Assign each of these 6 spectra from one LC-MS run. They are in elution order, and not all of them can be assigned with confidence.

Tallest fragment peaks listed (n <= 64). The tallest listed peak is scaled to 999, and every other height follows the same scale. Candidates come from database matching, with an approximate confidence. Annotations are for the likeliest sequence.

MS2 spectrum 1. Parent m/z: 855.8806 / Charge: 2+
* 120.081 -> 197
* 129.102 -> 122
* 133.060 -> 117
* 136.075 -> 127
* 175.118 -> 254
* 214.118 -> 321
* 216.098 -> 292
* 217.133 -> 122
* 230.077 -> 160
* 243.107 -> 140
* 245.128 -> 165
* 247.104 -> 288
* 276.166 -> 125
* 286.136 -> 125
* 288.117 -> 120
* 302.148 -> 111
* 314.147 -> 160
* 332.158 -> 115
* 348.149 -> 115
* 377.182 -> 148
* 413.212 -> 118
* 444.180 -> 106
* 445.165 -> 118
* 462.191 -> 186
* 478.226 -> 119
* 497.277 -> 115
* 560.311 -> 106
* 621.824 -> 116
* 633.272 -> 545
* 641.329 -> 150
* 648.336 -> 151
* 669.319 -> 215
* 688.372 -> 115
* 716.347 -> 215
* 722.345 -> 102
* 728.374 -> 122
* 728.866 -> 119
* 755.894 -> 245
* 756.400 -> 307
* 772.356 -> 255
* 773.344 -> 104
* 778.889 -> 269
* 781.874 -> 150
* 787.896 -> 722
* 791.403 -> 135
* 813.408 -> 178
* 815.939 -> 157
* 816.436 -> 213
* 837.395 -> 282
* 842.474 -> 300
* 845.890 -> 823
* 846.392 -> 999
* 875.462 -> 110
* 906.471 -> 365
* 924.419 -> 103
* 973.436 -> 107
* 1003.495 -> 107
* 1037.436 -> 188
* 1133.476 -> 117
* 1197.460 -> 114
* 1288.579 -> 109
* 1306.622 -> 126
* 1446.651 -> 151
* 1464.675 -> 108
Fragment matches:
m/z 133.060: y1
m/z 136.075: Y immonium
m/z 214.118: b2
m/z 230.077: y2-NH3
m/z 247.104: y2
m/z 348.149: y3
m/z 377.182: b3
m/z 444.180: y4-H2O
m/z 445.165: y4-NH3
m/z 462.191: y4
m/z 478.226: b4
m/z 648.336: b6
m/z 1133.476: b12-NH3
m/z 1446.651: b15-H2O
m/z 1464.675: b15
First choice: VNYTGIDGTDGGVNTNN (99%)
Formula: C69H107N21O30; Calculated monoisotopic mass: 1709.7493 Da; Bonds covered: 8 of 16; Observed mass: 1709.747 Da; Specificity: one end was not made by the enzyme

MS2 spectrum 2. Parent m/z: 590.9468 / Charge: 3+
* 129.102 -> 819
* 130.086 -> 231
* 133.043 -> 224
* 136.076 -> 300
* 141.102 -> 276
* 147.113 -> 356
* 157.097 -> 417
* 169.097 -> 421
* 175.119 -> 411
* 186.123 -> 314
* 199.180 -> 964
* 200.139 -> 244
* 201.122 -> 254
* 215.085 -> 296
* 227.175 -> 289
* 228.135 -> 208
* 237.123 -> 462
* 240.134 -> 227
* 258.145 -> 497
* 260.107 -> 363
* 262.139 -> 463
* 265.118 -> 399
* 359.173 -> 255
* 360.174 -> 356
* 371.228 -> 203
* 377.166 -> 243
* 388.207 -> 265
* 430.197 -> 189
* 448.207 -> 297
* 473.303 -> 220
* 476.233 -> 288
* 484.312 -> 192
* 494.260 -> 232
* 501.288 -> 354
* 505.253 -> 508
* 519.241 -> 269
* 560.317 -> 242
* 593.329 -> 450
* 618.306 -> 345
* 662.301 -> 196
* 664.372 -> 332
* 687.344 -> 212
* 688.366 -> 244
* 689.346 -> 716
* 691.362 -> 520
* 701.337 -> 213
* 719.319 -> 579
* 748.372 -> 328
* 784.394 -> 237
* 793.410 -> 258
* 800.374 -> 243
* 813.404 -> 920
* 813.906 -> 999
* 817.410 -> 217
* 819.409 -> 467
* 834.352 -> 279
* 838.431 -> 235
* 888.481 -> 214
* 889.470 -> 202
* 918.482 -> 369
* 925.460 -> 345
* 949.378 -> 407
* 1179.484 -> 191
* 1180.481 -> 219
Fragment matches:
m/z 129.102: y1-H2O
m/z 130.086: y1-NH3
m/z 133.043: C(cam) immonium
m/z 141.102: a2
m/z 147.113: y1
m/z 169.097: b2
m/z 258.145: y2-H2O
m/z 494.260: b5
m/z 593.329: b6
m/z 618.306: y5
m/z 664.372: b7
m/z 689.346: y6
m/z 793.410: b8
m/z 800.374: y7-NH3
m/z 817.410: y7
First choice: APPEVVAEC(+57.02)QANLDEK isolated at M+1 (85%); else APPEVVAEC(+57.02)Q(+0.98)ANLDEK (5%)
Formula: C74H120N20O28S; Calculated monoisotopic mass: 1768.8302 Da; Bonds covered: 9 of 15; Observed mass: 1769.819 Da (M+1 peak)

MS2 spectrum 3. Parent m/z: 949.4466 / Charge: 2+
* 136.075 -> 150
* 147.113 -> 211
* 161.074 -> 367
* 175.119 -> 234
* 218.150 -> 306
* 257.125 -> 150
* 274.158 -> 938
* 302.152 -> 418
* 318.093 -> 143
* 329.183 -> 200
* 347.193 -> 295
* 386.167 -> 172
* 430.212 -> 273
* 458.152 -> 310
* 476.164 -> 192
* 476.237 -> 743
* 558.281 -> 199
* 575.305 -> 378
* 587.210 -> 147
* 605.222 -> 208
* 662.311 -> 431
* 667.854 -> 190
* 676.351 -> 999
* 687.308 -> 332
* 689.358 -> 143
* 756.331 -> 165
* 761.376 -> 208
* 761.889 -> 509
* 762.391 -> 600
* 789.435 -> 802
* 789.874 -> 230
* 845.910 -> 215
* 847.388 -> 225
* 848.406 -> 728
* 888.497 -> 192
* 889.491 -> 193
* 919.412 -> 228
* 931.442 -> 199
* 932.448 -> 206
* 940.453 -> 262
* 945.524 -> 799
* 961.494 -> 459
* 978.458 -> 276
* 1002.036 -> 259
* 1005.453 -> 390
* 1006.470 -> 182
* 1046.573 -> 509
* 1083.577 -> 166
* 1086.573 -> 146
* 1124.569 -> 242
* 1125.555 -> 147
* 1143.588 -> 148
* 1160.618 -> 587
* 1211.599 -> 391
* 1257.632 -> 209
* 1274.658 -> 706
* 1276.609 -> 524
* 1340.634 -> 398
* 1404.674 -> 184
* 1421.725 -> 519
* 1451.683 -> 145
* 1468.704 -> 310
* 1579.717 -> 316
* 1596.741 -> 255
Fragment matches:
m/z 136.075: Y immonium
m/z 147.113: y1
m/z 161.074: a1
m/z 218.150: y2
m/z 257.125: internal QQ
m/z 274.158: a2
m/z 302.152: b2
m/z 386.167: internal QQE
m/z 430.212: b3
m/z 476.237: y5
m/z 558.281: b4
m/z 662.311: y7
m/z 687.308: b5
m/z 756.331: b6-H2O
m/z 761.376: y8
m/z 789.874: y15-H2O 2+
m/z 848.406: y9
m/z 919.412: b7-H2O
m/z 940.453: precursor-H2O 2+
m/z 961.494: y10
m/z 1124.569: y11
m/z 1211.599: y12
m/z 1340.634: y13
m/z 1404.674: b12-H2O
m/z 1451.683: y14-NH3
m/z 1468.704: y14
m/z 1579.717: y15-NH3
m/z 1596.741: y15
First choice: (+57.02)-MIQQESYLSVADNSGAK (50%); else M(+57.02)IQQESYLSVADNSGAK (15%)
Observed mass: 1896.879 Da

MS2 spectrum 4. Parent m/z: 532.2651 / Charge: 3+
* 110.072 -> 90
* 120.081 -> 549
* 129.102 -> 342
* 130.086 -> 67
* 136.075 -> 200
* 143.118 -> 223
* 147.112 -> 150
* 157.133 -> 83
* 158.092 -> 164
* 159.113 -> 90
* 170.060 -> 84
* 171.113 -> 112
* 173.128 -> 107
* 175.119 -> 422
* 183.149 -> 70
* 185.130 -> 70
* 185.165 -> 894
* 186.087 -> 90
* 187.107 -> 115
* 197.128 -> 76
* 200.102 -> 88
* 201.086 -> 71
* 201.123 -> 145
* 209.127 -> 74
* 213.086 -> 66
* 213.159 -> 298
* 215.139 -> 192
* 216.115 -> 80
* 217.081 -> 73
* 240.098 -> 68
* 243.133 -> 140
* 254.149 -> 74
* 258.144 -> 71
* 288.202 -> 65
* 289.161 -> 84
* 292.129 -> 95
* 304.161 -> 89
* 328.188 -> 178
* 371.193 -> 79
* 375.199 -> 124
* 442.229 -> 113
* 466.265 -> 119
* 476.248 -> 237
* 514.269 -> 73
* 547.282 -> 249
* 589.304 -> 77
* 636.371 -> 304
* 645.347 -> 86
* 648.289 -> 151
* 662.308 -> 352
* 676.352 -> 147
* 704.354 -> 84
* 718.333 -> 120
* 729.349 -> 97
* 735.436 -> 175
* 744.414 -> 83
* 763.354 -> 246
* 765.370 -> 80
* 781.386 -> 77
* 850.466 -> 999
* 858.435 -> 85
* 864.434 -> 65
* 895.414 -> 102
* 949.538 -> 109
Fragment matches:
m/z 120.081: F immonium
m/z 158.092: y1-NH3
m/z 175.119: y1
m/z 215.139: a2
m/z 243.133: b2
m/z 304.161: y2
m/z 371.193: b3
m/z 375.199: y3
m/z 442.229: b4
m/z 476.248: y4
m/z 547.282: y5
m/z 589.304: b5
m/z 662.308: y6
m/z 718.333: b6
m/z 763.354: y7
m/z 858.435: y8-H2O
First choice: LEQAFELTDATAER isolated at M+1 (99%)
Formula: C68H108N18O26; Calculated monoisotopic mass: 1592.7682 Da; Bonds covered: 12 of 13; Observed mass: 1593.773 Da (M+1 peak)

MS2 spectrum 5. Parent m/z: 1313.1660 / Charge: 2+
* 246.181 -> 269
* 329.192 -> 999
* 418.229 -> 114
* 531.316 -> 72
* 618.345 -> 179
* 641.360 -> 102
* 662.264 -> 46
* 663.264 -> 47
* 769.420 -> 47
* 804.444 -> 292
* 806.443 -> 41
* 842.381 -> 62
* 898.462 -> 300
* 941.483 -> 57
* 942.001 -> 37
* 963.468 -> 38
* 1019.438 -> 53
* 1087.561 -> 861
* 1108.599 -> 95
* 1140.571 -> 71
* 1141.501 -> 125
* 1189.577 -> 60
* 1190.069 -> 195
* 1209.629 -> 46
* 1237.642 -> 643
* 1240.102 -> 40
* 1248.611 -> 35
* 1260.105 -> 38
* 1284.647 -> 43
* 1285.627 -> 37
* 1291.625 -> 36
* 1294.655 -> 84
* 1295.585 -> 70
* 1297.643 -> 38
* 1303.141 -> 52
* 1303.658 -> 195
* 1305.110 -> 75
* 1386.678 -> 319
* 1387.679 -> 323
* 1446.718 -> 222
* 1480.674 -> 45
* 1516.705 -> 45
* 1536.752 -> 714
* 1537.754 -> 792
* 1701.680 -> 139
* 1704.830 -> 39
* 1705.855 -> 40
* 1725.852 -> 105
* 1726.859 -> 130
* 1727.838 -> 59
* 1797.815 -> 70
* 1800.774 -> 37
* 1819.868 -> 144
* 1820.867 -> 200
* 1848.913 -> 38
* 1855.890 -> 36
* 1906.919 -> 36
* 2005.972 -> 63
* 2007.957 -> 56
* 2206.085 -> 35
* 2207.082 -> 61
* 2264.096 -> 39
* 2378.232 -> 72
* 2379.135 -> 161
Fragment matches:
m/z 246.181: y2
m/z 418.229: y4
m/z 531.316: y5
m/z 618.345: y6
m/z 641.360: b5
m/z 769.420: b6
m/z 804.444: y8
m/z 898.462: b7
m/z 1087.561: y11
m/z 1108.599: b9
m/z 1189.577: b22 2+
m/z 1190.069: b22 2+ 13C
m/z 1237.642: b10
m/z 1303.141: precursor-H2O 2+
m/z 1386.678: y14
m/z 1387.679: y14 13C
m/z 1536.752: b13
m/z 1537.754: b13 13C
m/z 1704.830: b15
m/z 1725.852: y17
m/z 1726.859: y17 13C
m/z 1819.868: b16
m/z 1820.867: b16 13C
m/z 2005.972: b18
m/z 2206.085: b20
m/z 2207.082: y21-H2O
First choice: LREIEQEPLEPSDPADSVSLGDVK isolated at M+2 (99%)
Formula: C112H183N29O43; Calculated monoisotopic mass: 2622.3025 Da; Bonds covered: 12 of 23; Observed mass: 2624.317 Da (M+2 peak)

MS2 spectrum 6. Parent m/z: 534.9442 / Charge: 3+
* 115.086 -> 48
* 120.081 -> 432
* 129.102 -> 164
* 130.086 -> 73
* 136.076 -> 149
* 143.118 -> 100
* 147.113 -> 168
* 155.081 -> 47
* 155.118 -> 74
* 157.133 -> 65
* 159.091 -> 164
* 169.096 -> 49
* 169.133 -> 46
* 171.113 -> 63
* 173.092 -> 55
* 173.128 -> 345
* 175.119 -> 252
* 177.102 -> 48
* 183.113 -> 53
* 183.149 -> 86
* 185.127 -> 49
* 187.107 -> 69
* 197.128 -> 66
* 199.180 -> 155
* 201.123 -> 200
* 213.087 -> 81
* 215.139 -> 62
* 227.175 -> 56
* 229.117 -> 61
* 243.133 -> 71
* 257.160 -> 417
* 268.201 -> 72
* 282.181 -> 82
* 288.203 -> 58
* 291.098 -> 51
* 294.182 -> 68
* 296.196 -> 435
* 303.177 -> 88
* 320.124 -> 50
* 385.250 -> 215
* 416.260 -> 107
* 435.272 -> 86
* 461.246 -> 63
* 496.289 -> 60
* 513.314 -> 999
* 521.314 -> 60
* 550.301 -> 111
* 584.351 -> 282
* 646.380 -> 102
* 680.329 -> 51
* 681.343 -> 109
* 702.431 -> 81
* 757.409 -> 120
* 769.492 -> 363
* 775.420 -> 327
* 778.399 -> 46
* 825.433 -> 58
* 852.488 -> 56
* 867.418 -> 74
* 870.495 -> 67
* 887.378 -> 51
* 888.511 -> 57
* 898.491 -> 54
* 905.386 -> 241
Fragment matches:
m/z 120.081: F immonium
m/z 175.119: y1
m/z 199.180: a2
m/z 227.175: b2
m/z 257.160: y4 2+
m/z 282.181: internal LAP
m/z 303.177: y2
m/z 320.124: internal DGF
m/z 416.260: y3
m/z 496.289: y4-NH3
m/z 513.314: y4
m/z 584.351: y5
m/z 887.378: b8-H2O
m/z 905.386: b8
First choice: LLDGFEDDLAPLQR isolated at M+1 (99%)
Formula: C71H112N18O24; Calculated monoisotopic mass: 1600.8097 Da; Bonds covered: 7 of 13; Observed mass: 1601.811 Da (M+1 peak)

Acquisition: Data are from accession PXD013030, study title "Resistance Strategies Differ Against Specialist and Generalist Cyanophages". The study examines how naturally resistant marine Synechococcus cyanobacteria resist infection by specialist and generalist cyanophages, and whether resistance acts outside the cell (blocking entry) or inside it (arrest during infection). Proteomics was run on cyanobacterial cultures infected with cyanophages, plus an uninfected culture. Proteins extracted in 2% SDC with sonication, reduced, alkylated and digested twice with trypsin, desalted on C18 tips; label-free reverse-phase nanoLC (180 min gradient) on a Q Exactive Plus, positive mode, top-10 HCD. Recorded for this sample: organism: Synechococcus; treatment: cyanophage infection. Proteins were proteolysed with trypsin. Frag. method: HCD.